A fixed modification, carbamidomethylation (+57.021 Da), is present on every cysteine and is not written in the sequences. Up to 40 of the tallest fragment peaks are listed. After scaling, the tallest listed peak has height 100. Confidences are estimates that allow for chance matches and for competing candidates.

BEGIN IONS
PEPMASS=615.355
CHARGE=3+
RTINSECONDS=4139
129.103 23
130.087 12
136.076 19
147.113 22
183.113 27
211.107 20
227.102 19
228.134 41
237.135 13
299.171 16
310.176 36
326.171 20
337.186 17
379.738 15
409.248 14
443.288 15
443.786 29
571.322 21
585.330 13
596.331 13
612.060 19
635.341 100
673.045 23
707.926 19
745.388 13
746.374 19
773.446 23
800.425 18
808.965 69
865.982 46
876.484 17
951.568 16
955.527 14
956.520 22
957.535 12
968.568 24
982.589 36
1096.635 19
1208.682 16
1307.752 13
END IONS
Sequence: LNAMLRLGVLQPEVYK [0.99]
Modified residues: none | Bond coverage: 9 of 15 | Protein match: Breast cancer type 1 susceptibility protein (BRCA1, P38398) | Position in protein: 1080-1095 | Organism: Homo sapiens
Peak identities:
147.113	y1
310.176	y2
409.248	y3
635.341	y5
876.484	y7
707.926	y12 2+
773.446	y13 2+
808.965	y14 2+
865.982	y15 2+
228.134	b2
299.171	b3
968.568	b9
129.103	y1-H2O
130.087	y1-NH3
745.388	y6-H2O
746.374	y6-NH3
957.535	y8-H2O
211.107	b2-NH3
227.102	int(PE)
326.171	int(PEV)
136.076	Y immonium

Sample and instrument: Organism of origin: Homo sapiens. Sample conditions: strain: U2OS; treatment: hydroxyurea; time: 24 h; extract: His10-SUMO-2 conjugate purification (denaturing). Digestion: trypsin. Precursors were fragmented using HCD.